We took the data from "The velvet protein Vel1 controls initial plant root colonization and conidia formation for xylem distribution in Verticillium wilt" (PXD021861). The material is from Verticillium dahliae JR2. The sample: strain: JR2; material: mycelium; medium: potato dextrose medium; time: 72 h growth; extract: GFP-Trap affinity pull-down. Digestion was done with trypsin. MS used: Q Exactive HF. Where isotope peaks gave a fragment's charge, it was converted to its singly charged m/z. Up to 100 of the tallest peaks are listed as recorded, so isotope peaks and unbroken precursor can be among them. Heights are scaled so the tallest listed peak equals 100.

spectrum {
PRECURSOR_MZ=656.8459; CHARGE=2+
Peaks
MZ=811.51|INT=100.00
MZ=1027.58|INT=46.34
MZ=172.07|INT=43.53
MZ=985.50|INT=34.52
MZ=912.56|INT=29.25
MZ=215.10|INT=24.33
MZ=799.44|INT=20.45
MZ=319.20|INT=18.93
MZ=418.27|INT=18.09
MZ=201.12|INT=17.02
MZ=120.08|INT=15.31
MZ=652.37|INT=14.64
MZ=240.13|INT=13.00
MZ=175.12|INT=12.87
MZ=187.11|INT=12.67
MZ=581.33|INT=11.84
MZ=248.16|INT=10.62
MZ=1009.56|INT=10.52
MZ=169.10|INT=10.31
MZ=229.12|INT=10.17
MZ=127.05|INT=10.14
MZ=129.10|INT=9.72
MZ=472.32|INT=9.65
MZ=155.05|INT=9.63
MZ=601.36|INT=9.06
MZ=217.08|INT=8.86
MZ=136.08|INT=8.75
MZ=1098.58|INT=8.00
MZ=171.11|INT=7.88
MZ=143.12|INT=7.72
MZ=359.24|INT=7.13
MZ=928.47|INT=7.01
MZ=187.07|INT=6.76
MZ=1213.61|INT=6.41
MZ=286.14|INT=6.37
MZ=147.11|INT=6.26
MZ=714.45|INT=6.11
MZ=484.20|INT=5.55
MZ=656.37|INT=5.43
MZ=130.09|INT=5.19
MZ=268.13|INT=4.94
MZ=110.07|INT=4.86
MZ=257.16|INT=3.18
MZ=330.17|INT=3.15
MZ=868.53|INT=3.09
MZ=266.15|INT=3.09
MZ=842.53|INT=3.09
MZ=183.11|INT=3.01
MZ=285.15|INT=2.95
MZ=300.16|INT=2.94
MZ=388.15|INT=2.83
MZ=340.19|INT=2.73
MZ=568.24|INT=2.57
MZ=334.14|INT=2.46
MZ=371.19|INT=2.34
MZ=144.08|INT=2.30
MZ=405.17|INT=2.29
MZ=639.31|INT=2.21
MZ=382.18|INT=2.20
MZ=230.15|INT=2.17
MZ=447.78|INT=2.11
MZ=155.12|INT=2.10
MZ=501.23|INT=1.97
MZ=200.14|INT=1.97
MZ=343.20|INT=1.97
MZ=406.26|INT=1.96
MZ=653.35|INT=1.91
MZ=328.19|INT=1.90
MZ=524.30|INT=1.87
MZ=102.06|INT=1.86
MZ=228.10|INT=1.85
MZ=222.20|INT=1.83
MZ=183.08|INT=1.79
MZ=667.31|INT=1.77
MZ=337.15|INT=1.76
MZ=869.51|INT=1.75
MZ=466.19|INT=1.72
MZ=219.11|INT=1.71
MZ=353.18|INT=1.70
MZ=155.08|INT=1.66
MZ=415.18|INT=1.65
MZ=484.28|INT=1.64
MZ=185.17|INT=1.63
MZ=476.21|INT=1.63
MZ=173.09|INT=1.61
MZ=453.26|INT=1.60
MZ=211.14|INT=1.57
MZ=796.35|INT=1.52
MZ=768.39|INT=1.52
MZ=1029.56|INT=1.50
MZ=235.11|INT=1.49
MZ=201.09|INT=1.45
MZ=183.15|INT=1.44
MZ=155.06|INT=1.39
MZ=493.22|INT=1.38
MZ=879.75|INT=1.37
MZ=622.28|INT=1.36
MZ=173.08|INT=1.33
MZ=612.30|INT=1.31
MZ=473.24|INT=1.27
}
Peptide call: VDLGEFAYVATK (99%)
Molecular formula: C61H93N13O19; Error: +4.7 ppm; Matched intensity: 34%; Bond coverage: 11 of 11; Observed mass: 1311.677 Da; Residues whose order the peaks leave open: none
Interpreted peaks: 102.06 imm E | 120.08 imm F | 129.10 y1-H2O | 130.09 y1-NH3 | 136.08 imm Y | 147.11 y1 | 187.11 a2 | 215.10 b2 | 230.15 y2-H2O | 248.16 y2 | 286.14 int(DLG) | 300.16 int(LGE) | 319.20 y3 | 328.19 b3 | 382.18 int(FAY) | 405.17 int(GEFA) | 415.18 int(DLGE) | 418.27 y4 | 581.33 y5 | 652.37 y6 | 799.44 y7 | 928.47 y8 | 985.50 y9 | 1098.58 y10 | 1213.61 y11